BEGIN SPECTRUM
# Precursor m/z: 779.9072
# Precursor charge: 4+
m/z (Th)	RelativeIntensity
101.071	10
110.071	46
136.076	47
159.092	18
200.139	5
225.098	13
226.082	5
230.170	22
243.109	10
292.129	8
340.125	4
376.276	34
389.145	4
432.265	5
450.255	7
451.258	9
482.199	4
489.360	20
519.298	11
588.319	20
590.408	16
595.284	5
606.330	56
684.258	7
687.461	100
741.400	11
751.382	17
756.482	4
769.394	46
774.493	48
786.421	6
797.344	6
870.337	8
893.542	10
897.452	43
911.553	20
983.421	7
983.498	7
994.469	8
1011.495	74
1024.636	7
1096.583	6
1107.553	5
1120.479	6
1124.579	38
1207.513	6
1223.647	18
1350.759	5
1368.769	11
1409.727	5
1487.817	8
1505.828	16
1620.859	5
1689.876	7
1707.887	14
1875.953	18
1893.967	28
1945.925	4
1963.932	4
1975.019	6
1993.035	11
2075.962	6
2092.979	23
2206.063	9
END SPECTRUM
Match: (tmt)-TTSSYQNLVWSDHSQELHSPTLK(tmt)
How sure: 99%
Close rivals: none
Mods: a TMT 6/10/11-plex tag on the N-terminus and a TMT 6/10/11-plex tag on K23 | Formula: C132[13C]8H216N34[15N]2O44 | Calculated monoisotopic mass: 3115.5980 Da | Error: +0.5 ppm | Share of listed intensity explained: 93% | Backbone bonds with an ion: 20 of 22 | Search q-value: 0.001 | Observed mass: 3115.600 Da
Ion assignments:
687.46 y_4
1011.50 b_7
606.33 b_4
774.49 y_5
136.08 immonium Y
110.07 immonium H
769.39 b_5
897.45 b_6
1124.58 b_8
376.28 y_1
1893.97 y_14
2092.98 b_16
230.17 cleaved tag
911.55 y_6
588.32 b_4-H2O
489.36 y_2
1875.95 y_14-H2O
159.09 immonium W
1223.65 b_9
751.38 b_5-H2O
590.41 y_3
1505.83 y_11
1707.89 y_13
225.10 internal HS
1993.04 y_15
519.30 b_3
741.40 a_5
1368.77 y_10
893.54 y_6-H2O
243.11 internal QN
101.07 immonium Q
2206.06 b_17
1487.82 y_11-H2O
994.47 b_7-NH3
292.13 internal YQ
1024.64 y_7
983.50 a_7
1689.88 y_13-H2O
2075.96 b_16-NH3
1096.58 a_8
1975.02 y_15-H2O
432.27 b_2
1107.55 b_8-NH3
1409.73 b_10
1620.86 y_12
1350.76 y_10-H2O
340.13 internal SDH
1963.93 b_15
1945.93 b_15-H2O
389.15 internal WSD
756.48 y_5-H2O
482.20 internal HSQE

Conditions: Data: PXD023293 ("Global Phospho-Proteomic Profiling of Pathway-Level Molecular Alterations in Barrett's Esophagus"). The sample analysed here came from Homo sapiens. Experimental condition: material: esophageal biopsy; multiplexed: Barrett's esophagus, paired adjacent normal and non-Barrett's control biopsies. Protease: trypsin. The peptides were measured on Q Exactive HF-X. Fragments with a clear isotope pattern were recalculated as singly charged ions.